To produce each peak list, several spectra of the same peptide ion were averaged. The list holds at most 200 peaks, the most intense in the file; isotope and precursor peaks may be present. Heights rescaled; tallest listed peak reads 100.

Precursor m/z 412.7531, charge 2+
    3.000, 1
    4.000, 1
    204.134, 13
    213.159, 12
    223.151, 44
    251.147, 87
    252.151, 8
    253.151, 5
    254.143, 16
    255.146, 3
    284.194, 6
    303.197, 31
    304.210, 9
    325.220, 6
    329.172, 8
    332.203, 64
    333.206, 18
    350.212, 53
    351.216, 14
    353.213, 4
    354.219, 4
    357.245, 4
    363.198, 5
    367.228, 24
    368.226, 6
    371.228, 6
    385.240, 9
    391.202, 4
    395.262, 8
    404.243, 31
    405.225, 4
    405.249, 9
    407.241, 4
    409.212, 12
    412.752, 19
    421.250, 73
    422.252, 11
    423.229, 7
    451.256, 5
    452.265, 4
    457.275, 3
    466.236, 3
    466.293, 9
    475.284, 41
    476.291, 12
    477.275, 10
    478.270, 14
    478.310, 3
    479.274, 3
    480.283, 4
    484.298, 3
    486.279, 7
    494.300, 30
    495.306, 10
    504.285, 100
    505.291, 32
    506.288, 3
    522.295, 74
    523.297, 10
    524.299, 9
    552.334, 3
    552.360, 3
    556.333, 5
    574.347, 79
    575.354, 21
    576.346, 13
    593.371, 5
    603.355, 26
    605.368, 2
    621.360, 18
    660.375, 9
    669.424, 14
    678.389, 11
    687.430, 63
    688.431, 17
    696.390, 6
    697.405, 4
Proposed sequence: HLVATVGK
Match confidence: 0.99
Modifications: none; Elemental formula: C37H65N11O10; Theoretical neutral mass: 823.4916 Da; Explained intensity: 83%; Order taken from the database: none
Identified fragments:
- y2, 204.134
- internal LV, 213.159
- a2, 223.151
- b2, 251.147
- b2 iso1, 252.151
- internal LVA, 284.194
- y3, 303.197
- internal ATVG, 329.172
- b3-H2O, 332.203
- b3-H2O iso1, 333.206
- b3, 350.212
- b3 iso1, 351.216
- internal VATV, 371.228
- internal LVAT, 385.240
- y4, 404.243
- y4 iso1, 405.249
- p++, 412.752
- b4, 421.250
- b4 iso1, 422.252
- y5-H2O, 457.275
- y5, 475.284
- y5 iso1, 476.291
- a5, 494.300
- a5 iso1, 495.306
- b5-H2O, 504.285
- b5-H2O iso1, 505.291
- b5-H2O iso2, 506.288
- b5, 522.295
- b5 iso1, 523.297
- y6-H2O, 556.333
- y6, 574.347
- y6 iso1, 575.354
- a6, 593.371
- b6-H2O, 603.355
- b6, 621.360
- b7-H2O, 660.375
- y7-H2O, 669.424
- b7, 678.389
- y7, 687.430
- y7 iso1, 688.431

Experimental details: Species of origin: Zea mays. Fragmentation = CID.